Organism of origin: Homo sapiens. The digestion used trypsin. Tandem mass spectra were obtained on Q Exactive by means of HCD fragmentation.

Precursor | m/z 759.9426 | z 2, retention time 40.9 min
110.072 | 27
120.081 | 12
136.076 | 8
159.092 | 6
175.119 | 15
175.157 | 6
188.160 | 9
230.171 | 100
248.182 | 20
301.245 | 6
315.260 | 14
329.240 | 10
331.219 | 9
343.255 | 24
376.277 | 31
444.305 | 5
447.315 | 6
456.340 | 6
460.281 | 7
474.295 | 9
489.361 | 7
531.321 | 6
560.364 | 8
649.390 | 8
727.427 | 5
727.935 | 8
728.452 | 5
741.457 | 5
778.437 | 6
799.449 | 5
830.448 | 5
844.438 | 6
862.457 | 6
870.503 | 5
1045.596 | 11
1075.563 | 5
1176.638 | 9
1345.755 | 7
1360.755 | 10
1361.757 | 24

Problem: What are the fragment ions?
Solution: 376.277 y1+ +K[TMT6plex], 489.361 y2+ +L, 649.390 y3+ +C[Carbamidomethyl], 778.437 y4+ +E, 1045.596 y7+ +GPI, 1176.638 y8+ +M, 343.255 b1+ +[TMT6plex]-L, 474.295 b2+ +M, 531.321 b3+ +G, 741.457 b5+ +PI, 870.503 b6+ +E, 315.260 a1+, 230.171 tag ion

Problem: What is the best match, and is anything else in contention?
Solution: [TMT6plex]-LMGPIEC[Carbamidomethyl]LK[TMT6plex], confident

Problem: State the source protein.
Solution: Nck-associated protein 1-like (NCKAP1L, P55160), residues 936 to 944.

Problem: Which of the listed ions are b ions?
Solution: b1, b2, b3, b5 and b6.

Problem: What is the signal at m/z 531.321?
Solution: m/z 531.321 is identified as b3+, representing the first 3 residues (LMG), charge 1+.

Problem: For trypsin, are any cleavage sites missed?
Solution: Count: 0.